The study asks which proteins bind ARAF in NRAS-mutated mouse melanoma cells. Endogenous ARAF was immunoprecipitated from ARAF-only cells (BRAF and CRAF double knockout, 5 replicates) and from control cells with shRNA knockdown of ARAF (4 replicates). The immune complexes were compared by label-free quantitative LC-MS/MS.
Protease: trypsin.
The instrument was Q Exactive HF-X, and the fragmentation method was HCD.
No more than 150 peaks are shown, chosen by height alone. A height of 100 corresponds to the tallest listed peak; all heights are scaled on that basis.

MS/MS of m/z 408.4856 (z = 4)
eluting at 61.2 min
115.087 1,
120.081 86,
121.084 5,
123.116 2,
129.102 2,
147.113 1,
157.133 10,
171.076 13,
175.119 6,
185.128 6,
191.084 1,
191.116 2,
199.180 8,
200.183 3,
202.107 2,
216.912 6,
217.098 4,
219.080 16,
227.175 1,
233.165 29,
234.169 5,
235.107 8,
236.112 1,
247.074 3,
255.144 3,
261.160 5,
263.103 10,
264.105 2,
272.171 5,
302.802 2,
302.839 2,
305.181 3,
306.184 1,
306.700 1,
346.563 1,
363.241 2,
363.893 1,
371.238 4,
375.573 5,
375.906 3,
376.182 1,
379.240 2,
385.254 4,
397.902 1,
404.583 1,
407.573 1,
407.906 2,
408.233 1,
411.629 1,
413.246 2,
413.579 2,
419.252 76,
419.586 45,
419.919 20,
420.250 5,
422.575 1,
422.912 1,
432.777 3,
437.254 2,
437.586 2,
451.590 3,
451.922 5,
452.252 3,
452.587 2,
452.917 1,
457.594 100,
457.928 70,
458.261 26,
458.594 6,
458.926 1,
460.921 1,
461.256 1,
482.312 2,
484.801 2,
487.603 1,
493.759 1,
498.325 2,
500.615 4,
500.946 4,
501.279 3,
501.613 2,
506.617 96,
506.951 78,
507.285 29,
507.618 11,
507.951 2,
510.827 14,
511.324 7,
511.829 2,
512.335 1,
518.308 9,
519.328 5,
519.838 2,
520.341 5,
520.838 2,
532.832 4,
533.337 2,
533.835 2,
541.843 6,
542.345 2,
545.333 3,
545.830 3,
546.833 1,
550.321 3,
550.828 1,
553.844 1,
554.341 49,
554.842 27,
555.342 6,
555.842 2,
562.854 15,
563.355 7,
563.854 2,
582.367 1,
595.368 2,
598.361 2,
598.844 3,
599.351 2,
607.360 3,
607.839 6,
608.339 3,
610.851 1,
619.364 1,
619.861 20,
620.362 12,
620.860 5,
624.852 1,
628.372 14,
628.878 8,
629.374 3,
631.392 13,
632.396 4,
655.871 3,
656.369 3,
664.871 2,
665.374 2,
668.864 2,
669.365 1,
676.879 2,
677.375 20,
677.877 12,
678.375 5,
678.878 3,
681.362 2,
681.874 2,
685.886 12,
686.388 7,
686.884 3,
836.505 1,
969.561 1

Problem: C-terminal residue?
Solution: R, that is, arginine.

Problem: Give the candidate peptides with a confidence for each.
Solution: LFDMSGVRLARLPR (firm)

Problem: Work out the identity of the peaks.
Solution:
120.08  imm(F)
121.08  imm(F) M+1
157.13  internal-LA-CO
175.12  y1
185.13  internal-LA
191.08  internal-MS-CO
219.08  internal-MS
233.17  a2
234.17  a2 M+1
235.11  internal-FD-CO
236.11  internal-FD-CO M+1
247.07  internal-DM
255.14  y2-NH3
261.16  b2
263.10  internal-FD
264.11  internal-FD M+1
272.17  y2
306.70  y5^2
346.56  y9^3
363.24  y6^2
375.57  y10^3
375.91  y10^3 M+1
376.18  b3
385.25  y3
419.25  y11^3
419.59  y11^3 M+1
419.92  y11^3 M+2
420.25  y11^3 M+3
432.78  y7-NH3^2
457.59  y12^3
457.93  y12^3 M+1
458.26  y12^3 M+2
458.59  y12^3 M+3
482.31  y8-NH3^2
506.62  y13^3
506.95  y13^3 M+1
507.29  y13^3 M+2
507.62  y13^3 M+3
510.83  y9-NH3^2
511.32  y9-NH3^2 M+1
511.83  y9-NH3^2 M+2
512.34  y9-NH3^2 M+3
553.84  y10-H2O^2
554.34  y10-NH3^2
554.84  y10-NH3^2 M+1
555.34  y10-NH3^2 M+2
555.84  y10-NH3^2 M+3
562.85  y10^2
563.36  y10^2 M+1
563.85  y10^2 M+2
595.37  y5-NH3
619.36  y11-H2O^2
619.86  y11-NH3^2
620.36  y11-NH3^2 M+1
620.86  y11-NH3^2 M+2
628.37  y11^2
628.88  y11^2 M+1
629.37  y11^2 M+2
676.88  y12-H2O^2
677.38  y12-NH3^2
677.88  y12-NH3^2 M+1
678.38  y12-NH3^2 M+2
678.88  y12-NH3^2 M+3
685.89  y12^2
686.39  y12^2 M+1
686.88  y12^2 M+2